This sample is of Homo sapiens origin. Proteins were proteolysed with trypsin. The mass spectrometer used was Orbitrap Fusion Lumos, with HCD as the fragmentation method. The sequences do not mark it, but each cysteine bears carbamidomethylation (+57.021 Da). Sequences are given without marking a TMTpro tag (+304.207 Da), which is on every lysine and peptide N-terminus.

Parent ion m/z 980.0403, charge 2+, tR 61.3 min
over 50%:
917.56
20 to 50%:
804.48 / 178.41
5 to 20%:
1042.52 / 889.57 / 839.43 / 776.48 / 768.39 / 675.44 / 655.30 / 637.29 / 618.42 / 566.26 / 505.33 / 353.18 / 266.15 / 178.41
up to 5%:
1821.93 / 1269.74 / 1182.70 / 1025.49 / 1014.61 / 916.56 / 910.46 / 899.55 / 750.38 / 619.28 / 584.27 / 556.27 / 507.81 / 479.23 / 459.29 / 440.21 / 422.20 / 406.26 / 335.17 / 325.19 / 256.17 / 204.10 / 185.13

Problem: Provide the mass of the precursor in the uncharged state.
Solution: 1958.066 Da, i.e. (m/z − 1.00728) × 2.

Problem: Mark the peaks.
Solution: y2 +AN = 204.10; y12 = 1042.52; b1 +T = 406.26; b2 +V = 505.33; b3 +I = 618.42; b4 +G = 675.44; b5 +E = 804.48; b6 +L = 917.56; b7 +P = 1014.61; b9 +PA = 1182.70; b10 +S = 1269.74; y12-NH3 = 1025.49; b6-H2O = 899.55; a5 = 776.48; a6 = 889.57; int AL = 185.13; int ALA = 256.17; int PPA = 266.15; int PPAS = 353.18; int PPASS = 440.21

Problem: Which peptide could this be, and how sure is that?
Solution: TVIGELPPASSGSALAAN (confidence 0.99)

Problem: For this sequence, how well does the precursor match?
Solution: Error +0.8 ppm vs. calculated m/z 980.0395.

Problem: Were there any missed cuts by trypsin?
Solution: There are none.

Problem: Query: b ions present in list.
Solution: b1, b2, b3, b4, b5, b6, b7, b9 and b10.

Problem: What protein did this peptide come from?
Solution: Cullin-associated NEDD8-dissociated protein 1 (CAND1, Q86VP6), residues 112 to 129.